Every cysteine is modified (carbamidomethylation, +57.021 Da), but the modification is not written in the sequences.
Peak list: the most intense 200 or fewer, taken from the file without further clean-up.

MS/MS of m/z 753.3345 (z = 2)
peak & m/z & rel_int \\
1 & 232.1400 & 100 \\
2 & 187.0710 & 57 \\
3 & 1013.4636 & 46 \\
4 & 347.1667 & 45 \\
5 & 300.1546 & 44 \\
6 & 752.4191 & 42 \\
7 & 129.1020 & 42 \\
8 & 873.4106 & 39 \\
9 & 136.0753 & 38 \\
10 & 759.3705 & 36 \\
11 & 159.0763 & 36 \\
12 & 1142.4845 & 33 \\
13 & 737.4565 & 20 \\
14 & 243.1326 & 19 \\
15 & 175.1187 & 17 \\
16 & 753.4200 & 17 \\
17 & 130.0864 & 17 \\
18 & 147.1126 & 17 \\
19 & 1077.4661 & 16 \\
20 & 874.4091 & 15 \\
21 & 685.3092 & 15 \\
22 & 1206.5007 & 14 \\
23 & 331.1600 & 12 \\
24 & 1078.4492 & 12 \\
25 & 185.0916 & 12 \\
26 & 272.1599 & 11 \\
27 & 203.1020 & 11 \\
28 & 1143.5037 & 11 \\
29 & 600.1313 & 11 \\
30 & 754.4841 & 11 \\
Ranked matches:
  DAIEGM[+15.9949]NGQNLDGR | near certain
Chemical formula: C58H96N20O25S
Mass error: -2.1 ppm
Matched intensity: 59%
Order not shown by the fragments: D1-A2, G5-M6, G8-L11
Marked peaks: 232.1400 -> y2, 187.0710 -> b2, 347.1667 -> y3, 300.1546 -> b3, 873.4106 -> y8, 759.3705 -> y7, 159.0763 -> a2, 1142.4845 -> b11-NH3, 243.1326 -> IE internal, 175.1187 -> y1, 1077.4661 -> y10, 874.4091 -> y8 M+1, 1206.5007 -> y11, 272.1599 -> a3

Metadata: The sample derives from Glycine max. Sample details: material: leaf; setting: growth chamber, vermiculite; time: 28 days after planting. Protein cleavage by trypsin. Spectra from Q Exactive HF.